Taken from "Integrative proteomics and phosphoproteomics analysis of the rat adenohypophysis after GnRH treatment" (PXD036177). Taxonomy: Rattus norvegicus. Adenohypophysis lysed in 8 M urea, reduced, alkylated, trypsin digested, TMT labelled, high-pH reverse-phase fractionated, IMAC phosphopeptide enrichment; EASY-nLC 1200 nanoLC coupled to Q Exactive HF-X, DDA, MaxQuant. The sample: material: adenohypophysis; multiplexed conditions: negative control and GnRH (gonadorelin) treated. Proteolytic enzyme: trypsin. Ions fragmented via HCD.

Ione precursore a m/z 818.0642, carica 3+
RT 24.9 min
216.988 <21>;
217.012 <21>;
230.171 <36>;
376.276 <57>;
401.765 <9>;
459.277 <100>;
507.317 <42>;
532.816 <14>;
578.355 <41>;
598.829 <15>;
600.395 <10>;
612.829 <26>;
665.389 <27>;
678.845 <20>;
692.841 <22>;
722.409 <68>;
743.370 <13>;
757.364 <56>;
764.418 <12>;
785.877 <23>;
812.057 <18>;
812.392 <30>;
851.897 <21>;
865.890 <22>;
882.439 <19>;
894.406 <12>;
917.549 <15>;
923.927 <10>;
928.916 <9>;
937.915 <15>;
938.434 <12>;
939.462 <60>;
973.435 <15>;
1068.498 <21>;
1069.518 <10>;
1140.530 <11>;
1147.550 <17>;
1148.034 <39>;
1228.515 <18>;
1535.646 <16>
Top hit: (+229.16)-K(+229.16)SQDFC(+57.02)C(+57.02)EGC(+57.02)GSAMK(+229.16)
ID confidence: 99%
Alternative assignments: none
Modified residues: a TMT 6/10/11-plex tag on the N-terminus, a TMT 6/10/11-plex tag on K1, carbamidomethylation on C6, carbamidomethylation on C7, carbamidomethylation on C10 and a TMT 6/10/11-plex tag on K15
Formula: C92[13C]12H169N24[15N]3O32S4
Mass error: +3.4 ppm
Explained intensity: 76%
Backbone bonds with an ion: 12 of 14
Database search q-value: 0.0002
Protein's organism: Rattus norvegicus
Precursor neutral mass: 2451.171 Da
Order taken from the database: K1-Q3
Fragment annotation:
459.28: b4++
722.41: y5
939.46: y7
376.28: y1
757.36: b8++
507.32: y2
578.36: y3
230.17: cleaved tag
812.39: p-NH3+++
665.39: y4
612.83: b6++
785.88: b9++
692.84: b7++
865.89: b10++
1068.50: y8
882.44: y6
812.06: p-H2O+++
1535.65: y11
937.92: b12++
917.55: b4
973.44: b13++
532.82: b5++
894.41: b11++
401.77: b3++
928.92: b12-H2O++